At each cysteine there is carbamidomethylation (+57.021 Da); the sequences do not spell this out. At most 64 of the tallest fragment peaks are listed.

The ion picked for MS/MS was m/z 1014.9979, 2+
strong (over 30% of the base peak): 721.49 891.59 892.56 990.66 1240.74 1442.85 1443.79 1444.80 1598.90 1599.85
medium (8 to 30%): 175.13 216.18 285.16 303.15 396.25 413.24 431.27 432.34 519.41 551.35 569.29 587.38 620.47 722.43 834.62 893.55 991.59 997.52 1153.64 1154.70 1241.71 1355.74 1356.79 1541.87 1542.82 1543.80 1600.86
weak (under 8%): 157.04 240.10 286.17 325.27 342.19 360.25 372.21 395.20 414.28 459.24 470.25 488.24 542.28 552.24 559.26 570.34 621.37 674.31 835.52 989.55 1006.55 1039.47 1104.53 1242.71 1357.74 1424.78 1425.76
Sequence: GASSQGVSDSYVGLTTSGSIR, 99%
Modifications: none; Theoretical neutral mass: 2027.9760 Da; Bonds covered: 16 of 20; Organism: Nitrosopumilus maritimus; Observed mass: 2027.981 Da; Order not fixed by the main ion series: G1-S3, G18-I20
Marked peaks: y9 (891.59) | y14 (1442.85) | y14 13C (1443.79) | y7 (721.49) | y9 13C (892.56) | y10 (990.66) | y16 (1598.90) | y12 (1240.74) | y12 13C (1241.71) | y13 13C (1356.79) | y13 (1355.74) | y10 13C (991.59) | y11 (1153.64) | y6 (620.47) | y7 13C (722.43) | b4-H2O (285.16) | y8 (834.62) | b7-H2O (569.29) | y5 (519.41) | y4 (432.34) | b5 (431.27) | y15 (1541.87) | b7 (587.38) | y1 (175.13) | b4 (303.15) | b3 (216.18) | b5-H2O (413.24) | y8 13C (835.52) | a7 (559.26) | b6-H2O (470.25) | b6 (488.24) | y6 13C (621.37) | b11 (1039.47) | y14-H2O (1424.78) | b8 (674.31)

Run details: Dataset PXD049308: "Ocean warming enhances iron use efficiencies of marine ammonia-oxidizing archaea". Organism: Nitrosopumilus maritimus SCM1. The study asks how growth temperature and iron availability interact to shape iron requirements and iron use efficiency in the marine ammonia-oxidizing archaeon Nitrosopumilus maritimus SCM1. Cultures were grown at 23, 27 and 32 °C under low-iron (250 nM) and high-iron (1.25 µM) conditions, and whole-cell proteomes were compared. Sample details: strain: SCM1; material: whole cells; medium: trace metal clean medium with 1 mM ammonia. Digestion: trypsin. Analysis was carried out on Orbitrap Fusion. Fragment masses are of low resolution, good to about 0.5 m/z.